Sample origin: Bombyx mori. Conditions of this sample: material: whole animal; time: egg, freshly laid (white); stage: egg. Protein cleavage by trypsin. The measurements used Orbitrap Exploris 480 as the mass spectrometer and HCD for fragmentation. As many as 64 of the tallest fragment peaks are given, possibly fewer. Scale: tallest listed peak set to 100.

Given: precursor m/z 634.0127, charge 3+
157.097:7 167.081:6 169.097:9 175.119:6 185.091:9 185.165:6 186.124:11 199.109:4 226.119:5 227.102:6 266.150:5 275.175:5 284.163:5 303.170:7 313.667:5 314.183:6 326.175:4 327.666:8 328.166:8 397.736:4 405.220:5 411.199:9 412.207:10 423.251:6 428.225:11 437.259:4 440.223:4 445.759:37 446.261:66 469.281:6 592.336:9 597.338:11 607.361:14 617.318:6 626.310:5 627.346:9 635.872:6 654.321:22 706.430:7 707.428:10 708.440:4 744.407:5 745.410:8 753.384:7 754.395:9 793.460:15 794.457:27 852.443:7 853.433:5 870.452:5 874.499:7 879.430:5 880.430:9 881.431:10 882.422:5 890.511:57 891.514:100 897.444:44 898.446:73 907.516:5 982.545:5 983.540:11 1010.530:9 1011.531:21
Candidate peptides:
#1 KGQNPEVSGIPSVK(cam)QFK, probability 70%
Neutral mass: 1899.016 Da
Fragment annotation: 169.097: b2-NH3, 186.124: b2, 266.150: int(PSV-H2O), 284.163: int(PSV), 314.183: b3, 327.666: b6 2+, 411.199: b4-NH3, 428.225: b4, 440.223: b9-H2O 2+, 445.759: y7 2+, 469.281: int(PSVK(cam)), 597.338: int(PSVK(cam)Q), 607.361: y4, 654.321: b6, 706.430: y5, 744.407: int(PSVK(cam)QF), 753.384: b7, 793.460: y6, 879.430: b9-H2O, 890.511: y7, 897.444: b9, 1010.530: b10